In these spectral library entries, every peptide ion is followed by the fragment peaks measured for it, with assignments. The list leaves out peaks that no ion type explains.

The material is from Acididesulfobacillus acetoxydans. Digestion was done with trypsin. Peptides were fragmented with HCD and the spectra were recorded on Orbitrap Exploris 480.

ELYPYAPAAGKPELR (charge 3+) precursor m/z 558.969
BEGIN PEAKS
1) 102.056:4% = a(1)
2) 136.076:100% = immonium Y
3) 141.103:5% = internal AP-CO
4) 169.098:7% = internal AP
5) 175.120:8% = y(1)
6) 186.125:6% = internal GK
7) 215.140:61% = a(2)
8) 225.124:9% = b(2)-H2O
9) 233.130:35% = internal YP-CO
10) 240.135:8% = internal APA
11) 243.135:32% = b(2)
12) 257.655:3% = y(4)++
13) 261.125:42% = internal YP
14) 288.204:13% = y(2)
15) 311.176:4% = internal APAA
16) 332.162:39% = internal PYA
17) 385.734:3% = y(7)++
18) 421.249:5% = y(8)++
19) 423.905:36% = y(12)+++
20) 425.251:4% = internal PAAGK
21) 469.777:70% = y(9)++
22) 495.226:5% = internal YPYA
23) 496.293:3% = y(4)-H2O
24) 505.296:51% = y(10)++
25) 514.301:30% = y(4)
26) 571.292:4% = internal PYAPAA
27) 586.828:17% = y(11)++
28) 635.354:46% = y(12)++
29) 642.394:4% = y(5)
30) 699.421:16% = y(6)
31) 716.888:10% = y(13)++
32) 770.461:13% = y(7)
33) 841.485:12% = y(8)
34) 938.547:76% = y(9)
35) 1009.587:20% = y(10)
36) 1172.642:7% = y(11)
END PEAKS
Confidence: 99%

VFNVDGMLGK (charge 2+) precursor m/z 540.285
BEGIN PEAKS
1) 104.054:17% = immonium M
2) 120.081:100% = immonium F
3) 129.103:60% = y(1)-H2O
4) 147.113:16% = y(1)
5) 186.125:12% = y(2)-H2O
6) 204.135:20% = y(2)
7) 214.119:8% = internal NV
8) 219.150:87% = a(2)
9) 247.146:30% = b(2)
10) 262.120:12% = internal FN
11) 304.100:7% = internal DGM
12) 317.221:20% = y(3)
13) 361.189:20% = b(3)
14) 448.263:7% = y(4)
15) 505.284:35% = y(5)
16) 620.309:41% = y(6)
17) 719.377:34% = y(7)
18) 816.406:14% = y(8)-NH3
19) 833.425:93% = y(8)
20) 980.493:22% = y(9)
END PEAKS
Confidence: 99%

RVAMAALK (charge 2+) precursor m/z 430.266
BEGIN PEAKS
1) 101.108:2% = immonium K
2) 129.103:51% = y(1)-H2O
3) 130.087:41% = y(1)-NH3
4) 147.114:66% = y(1)
5) 242.188:3% = y(2)-H2O
6) 260.198:21% = y(2)
7) 265.151:2% = b(5)++
8) 300.671:3% = b(6)++
9) 331.235:5% = y(3)
10) 421.255:3% = precursor-H2O++
11) 421.753:9% = precursor-NH3++
12) 458.258:6% = b(4)
13) 501.301:6% = a(5)
14) 529.294:30% = b(5)
15) 572.338:26% = a(6)
16) 583.307:6% = b(6)-NH3
17) 600.331:100% = b(6)
18) 604.347:3% = y(6)
19) 685.421:50% = a(7)
20) 696.395:3% = b(7)-NH3
21) 713.416:46% = b(7)
END PEAKS
Confidence: 99%

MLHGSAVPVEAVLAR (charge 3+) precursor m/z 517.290
BEGIN PEAKS
1) 102.056:13% = immonium E
2) 104.053:34% = immonium M
3) 110.072:23% = immonium H
4) 175.120:36% = y(1)
5) 326.175:13% = internal PVE
6) 359.243:24% = y(3)
7) 397.206:16% = b(8)++
8) 427.764:22% = y(8)++
9) 458.312:25% = y(4)
10) 529.348:42% = y(5)
11) 597.287:38% = b(6)
12) 658.389:100% = y(6)
13) 678.351:12% = b(7)-H2O
14) 696.355:75% = b(7)
15) 757.462:22% = y(7)
16) 854.517:30% = y(8)
END PEAKS
Confidence: 99%